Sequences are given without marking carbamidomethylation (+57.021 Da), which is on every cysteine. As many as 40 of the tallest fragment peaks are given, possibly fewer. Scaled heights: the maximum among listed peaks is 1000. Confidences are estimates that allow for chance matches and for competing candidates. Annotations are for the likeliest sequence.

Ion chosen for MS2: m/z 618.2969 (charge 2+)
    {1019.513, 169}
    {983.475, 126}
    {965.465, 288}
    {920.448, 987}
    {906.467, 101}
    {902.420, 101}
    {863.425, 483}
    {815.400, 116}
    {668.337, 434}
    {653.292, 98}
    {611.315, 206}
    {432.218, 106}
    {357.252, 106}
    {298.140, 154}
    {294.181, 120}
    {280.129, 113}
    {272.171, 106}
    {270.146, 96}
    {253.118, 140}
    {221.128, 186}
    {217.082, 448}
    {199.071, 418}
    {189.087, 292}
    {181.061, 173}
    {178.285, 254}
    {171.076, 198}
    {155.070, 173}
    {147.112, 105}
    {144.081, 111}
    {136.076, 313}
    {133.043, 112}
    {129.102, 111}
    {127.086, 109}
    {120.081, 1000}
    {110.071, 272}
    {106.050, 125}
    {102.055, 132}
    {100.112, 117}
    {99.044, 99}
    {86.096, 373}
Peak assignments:
106.050,y1+ +S
253.118,y2+ +F
653.292,y5+ +RED
863.425,y7+ +PL
432.218,y7++
920.448,y8+ +G
1019.513,y9+ +V
217.082,b2+ +ES
983.475,b9+
199.071,b2-H2O+
298.140,b3-H2O+
965.465,b9-H2O+
102.055,a1+
189.087,a2+
611.315,PLRED internal
86.096,L/I immonium
120.081,F immonium
Top candidate: ESVGPLREDFS (confidence 99%)
Formula: C53H82N14O20; Calculated mass: 1234.5830 Da; Error: -3.0 ppm; Intensity explained: 60%; Bond coverage: 6 of 10; Organism: Homo sapiens

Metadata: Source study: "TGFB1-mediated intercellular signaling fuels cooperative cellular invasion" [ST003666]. The sample derives from Homo sapiens. Conditions of this sample: material: conditioned medium; strain: follower subpopulation. The protein sample was treated with trypsin for digestion. MS/MS on Thermo Orbitrap Fusion Lumos Tribrid, fragmentation by HCD.